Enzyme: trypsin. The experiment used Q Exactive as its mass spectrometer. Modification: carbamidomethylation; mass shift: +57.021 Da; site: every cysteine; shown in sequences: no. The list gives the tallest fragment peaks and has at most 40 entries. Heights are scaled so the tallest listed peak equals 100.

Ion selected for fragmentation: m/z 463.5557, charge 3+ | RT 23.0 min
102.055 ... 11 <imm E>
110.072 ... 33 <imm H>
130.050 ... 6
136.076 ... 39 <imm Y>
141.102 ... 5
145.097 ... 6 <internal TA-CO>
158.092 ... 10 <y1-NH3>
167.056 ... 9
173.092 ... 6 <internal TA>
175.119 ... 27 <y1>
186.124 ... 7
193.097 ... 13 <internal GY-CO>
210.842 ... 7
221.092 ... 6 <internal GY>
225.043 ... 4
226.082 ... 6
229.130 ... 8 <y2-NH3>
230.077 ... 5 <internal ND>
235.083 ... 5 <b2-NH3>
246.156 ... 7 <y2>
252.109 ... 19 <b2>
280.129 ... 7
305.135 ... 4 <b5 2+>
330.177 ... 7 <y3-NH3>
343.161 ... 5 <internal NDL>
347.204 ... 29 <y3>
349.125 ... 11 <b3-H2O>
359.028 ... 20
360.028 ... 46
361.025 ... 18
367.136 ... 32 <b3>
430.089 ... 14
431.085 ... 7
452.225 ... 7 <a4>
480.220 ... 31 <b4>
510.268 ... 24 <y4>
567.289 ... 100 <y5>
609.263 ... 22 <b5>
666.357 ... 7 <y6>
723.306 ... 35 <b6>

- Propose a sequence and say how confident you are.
  HNDLENVGYTAR
Confidence: 0.99
Could also be: -